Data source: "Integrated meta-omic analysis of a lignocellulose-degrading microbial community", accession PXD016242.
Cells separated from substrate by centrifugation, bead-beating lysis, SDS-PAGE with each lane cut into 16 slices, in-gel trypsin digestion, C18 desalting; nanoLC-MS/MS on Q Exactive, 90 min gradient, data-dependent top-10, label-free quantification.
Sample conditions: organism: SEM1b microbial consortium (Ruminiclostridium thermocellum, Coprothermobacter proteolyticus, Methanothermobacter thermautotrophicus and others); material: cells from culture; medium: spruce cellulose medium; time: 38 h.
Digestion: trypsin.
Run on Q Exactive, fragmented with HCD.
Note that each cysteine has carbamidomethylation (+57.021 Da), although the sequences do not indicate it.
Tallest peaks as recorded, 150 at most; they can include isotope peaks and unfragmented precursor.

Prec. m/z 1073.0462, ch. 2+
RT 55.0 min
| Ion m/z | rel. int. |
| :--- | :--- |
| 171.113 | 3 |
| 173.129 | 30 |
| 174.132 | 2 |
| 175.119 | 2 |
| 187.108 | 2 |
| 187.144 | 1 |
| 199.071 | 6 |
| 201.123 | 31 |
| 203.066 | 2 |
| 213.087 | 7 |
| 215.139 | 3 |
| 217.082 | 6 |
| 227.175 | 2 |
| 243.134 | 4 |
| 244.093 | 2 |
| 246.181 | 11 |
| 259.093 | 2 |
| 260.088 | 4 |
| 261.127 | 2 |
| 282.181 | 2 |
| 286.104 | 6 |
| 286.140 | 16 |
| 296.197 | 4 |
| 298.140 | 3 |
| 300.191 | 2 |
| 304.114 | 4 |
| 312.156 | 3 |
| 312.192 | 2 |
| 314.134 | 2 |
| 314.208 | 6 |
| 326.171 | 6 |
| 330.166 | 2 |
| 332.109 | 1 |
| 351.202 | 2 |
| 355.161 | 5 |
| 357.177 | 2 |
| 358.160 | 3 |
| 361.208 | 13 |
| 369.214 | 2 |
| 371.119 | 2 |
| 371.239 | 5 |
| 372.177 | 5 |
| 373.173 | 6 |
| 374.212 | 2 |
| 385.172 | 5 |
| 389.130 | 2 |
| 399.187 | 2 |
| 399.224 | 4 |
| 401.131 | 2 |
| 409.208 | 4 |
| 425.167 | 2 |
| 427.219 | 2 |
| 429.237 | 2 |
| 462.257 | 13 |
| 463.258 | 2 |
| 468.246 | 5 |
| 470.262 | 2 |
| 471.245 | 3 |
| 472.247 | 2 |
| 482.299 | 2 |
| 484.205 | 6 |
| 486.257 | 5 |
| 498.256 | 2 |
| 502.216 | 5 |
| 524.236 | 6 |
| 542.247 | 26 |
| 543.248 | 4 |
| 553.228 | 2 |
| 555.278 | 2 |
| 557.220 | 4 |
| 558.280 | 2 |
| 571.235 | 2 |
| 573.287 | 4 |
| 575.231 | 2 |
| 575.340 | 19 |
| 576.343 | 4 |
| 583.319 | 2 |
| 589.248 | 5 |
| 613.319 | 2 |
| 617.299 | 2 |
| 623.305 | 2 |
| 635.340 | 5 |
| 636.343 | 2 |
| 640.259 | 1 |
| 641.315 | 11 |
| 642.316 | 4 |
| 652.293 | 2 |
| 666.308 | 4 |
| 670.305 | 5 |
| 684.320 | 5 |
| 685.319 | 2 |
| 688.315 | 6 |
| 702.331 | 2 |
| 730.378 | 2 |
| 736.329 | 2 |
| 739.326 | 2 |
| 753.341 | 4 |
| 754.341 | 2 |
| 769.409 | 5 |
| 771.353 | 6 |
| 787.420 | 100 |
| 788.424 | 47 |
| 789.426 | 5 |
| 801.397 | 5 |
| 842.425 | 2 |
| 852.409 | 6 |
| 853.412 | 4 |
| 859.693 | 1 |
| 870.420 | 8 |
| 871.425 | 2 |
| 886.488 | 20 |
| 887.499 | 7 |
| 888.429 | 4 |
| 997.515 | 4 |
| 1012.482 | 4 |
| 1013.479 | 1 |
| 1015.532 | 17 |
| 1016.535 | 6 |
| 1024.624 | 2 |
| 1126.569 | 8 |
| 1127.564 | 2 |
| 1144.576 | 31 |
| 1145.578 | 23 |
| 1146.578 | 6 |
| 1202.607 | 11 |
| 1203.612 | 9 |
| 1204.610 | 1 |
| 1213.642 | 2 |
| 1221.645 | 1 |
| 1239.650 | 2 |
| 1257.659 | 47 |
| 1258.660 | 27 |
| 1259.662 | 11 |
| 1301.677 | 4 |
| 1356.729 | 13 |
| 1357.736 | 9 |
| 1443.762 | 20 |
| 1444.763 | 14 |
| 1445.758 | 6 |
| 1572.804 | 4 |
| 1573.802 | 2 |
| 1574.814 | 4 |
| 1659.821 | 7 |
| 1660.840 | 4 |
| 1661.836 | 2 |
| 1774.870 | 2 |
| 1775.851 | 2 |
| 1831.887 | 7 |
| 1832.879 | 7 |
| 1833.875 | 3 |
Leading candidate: SILGDSESVIEEVPDLTDVK (99%)
Theoretical neutral mass: 2144.0736 Da
Explained intensity: 80%
Organism: Acetivibrio thermocellus
Measured neutral mass: 2144.078 Da
Termini: one end was not made by the enzyme
Ion assignments: 787.420 (y7), 1257.659 (y11), 788.424 (y7 13C), 201.123 (b2), 1144.576 (y10), 173.129 (a2), 1258.660 (y11 13C), 542.247 (PDLTD internal), 1145.578 (y10 13C), 886.488 (y8), 1443.762 (y13), 575.340 (y5), 1015.532 (y9), 286.140 (LGD internal), 1444.763 (y13 13C), 361.208 (y3), 1356.729 (y12), 462.257 (y4), 246.181 (y2), 641.315 (PDLTDV internal), 1259.662 (y11 13C2), 1357.736 (y12 13C), 870.420 (b9-H2O), 1126.569 (y10-H2O), 1659.821 (y15), 1832.879 (y17 13C), 213.087 (PD internal), 1831.887 (y17), 217.082 (SE internal), 771.353 (b8-H2O), 1146.578 (y10 13C2), 199.071 (SE-H2O internal), 373.173 (LGDS internal), 1016.535 (y9 13C), 1445.758 (y13 13C2), 314.208 (b3), 326.171 (EVP internal), 286.104 (SES-H2O internal), 372.177 (IEE internal), 789.426 (y7 13C2), 769.409 (y7-H2O), 684.320 (b7-H2O), 468.246 (b5-H2O), 486.257 (b5), 543.248 (PDLTD internal 13C), 243.134 (IE internal), 642.316 (PDLTDV internal 13C), 296.197 (b3-H2O), 997.515 (y9-H2O), 576.343 (y5 13C), 573.287 (b6), 260.088 (GDS internal), 1572.804 (y14), 399.224 (ILGD internal), 888.429 (b9), 304.114 (SES internal), 215.139 (LT internal), 471.245 (VIEE internal), 171.113 (LG internal), 312.156 (VPD internal), 1833.875 (y17 13C2), 358.160 (EEV internal), 282.181 (SVI-H2O internal), 555.278 (b6-H2O), 330.166 (DLT internal), 429.237 (ESVI internal), 702.331 (b7), 685.319 (b7-H2O 13C), 1573.802 (y14 13C), 427.219 (PDLT internal), 871.425 (b9-H2O 13C), 1127.564 (y10-H2O 13C), 472.247 (VIEE internal 13C), 187.108 (SV internal), 174.132 (a2 13C), 463.258 (y4 13C), 259.093 (EE internal), 227.175 (IL internal), 203.066 (DS internal), 1239.650 (y11-H2O), 300.191 (SVI internal), 1774.870 (y16), 389.130 (GDSE internal), 187.144 (LT-CO internal), 332.109 (DSE internal)